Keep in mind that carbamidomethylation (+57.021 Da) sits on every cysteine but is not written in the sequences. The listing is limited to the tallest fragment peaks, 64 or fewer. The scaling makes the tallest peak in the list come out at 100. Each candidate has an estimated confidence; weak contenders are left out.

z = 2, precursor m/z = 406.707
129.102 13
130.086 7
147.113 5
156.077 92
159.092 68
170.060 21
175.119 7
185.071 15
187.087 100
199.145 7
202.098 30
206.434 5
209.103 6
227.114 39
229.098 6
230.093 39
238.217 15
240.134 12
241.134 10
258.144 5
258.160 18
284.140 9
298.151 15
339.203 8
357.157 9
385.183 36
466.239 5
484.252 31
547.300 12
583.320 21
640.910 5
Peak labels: [(156.077, "y1"), (159.092, "imm(W)"), (199.145, "int. VV"), (202.098, "a1"), (209.103, "y2-18"), (227.114, "y2"), (230.093, "b1"), (240.134, "int. VSA-18"), (258.144, "int. VSA"), (298.151, "y3"), (385.183, "y4"), (466.239, "y5-18"), (484.252, "y5"), (583.320, "y6")]
ID: (carb)-WVVSAAH (prob. 99%)
PTMs: carbamylation on the N-terminus
Theoretical neutral mass: 811.3977 Da
Matched intensity: 61%
Backbone bonds with an ion: 6 of 6
Residues the ladder does not order: none

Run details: Organism(s): Homo sapiens. The data were collected using HCD fragmentation.